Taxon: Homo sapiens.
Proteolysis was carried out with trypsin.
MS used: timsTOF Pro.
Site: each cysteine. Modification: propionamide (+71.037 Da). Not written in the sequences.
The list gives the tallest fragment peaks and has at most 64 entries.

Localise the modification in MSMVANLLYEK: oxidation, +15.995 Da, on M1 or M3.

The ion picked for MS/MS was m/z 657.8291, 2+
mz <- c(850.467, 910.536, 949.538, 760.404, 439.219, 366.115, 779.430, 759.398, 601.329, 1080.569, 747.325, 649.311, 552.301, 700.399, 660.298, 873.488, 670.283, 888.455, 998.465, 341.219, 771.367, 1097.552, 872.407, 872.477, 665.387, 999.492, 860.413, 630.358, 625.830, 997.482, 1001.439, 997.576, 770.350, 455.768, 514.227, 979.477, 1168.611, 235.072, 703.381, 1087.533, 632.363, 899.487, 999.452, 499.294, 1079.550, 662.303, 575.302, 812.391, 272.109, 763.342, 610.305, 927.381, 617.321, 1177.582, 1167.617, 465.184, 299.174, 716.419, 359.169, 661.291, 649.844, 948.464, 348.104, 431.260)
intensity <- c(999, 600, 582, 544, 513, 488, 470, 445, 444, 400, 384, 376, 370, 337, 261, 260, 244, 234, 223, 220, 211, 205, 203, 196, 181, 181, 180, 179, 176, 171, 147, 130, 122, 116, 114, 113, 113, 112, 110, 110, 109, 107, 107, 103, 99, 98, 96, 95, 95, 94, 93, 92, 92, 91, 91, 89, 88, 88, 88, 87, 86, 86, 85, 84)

It sits on M1: M[+15.9949]SMVANLLYEK. The observation of b2 at 235.072, y9 at 1080.569 and y10 at 1167.617 is consistent with M1 and inconsistent with M3.

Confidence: 98%
What each peak is:
439.22 → y3
552.30 → y4
665.39 → y5
779.43 → y6
850.47 → y7
949.54 → y8
1080.57 → y9
1167.62 → y10
235.07 → b2
366.12 → b3
465.18 → b4
763.34 → b7
575.30 → y10-H2O²⁺
348.10 → b3-H2O
625.83 → p-CH4SO²⁺
649.31 → p-NH3²⁺
299.17 → internal ANL
341.22 → internal NLL
1168.61 → y10 isotope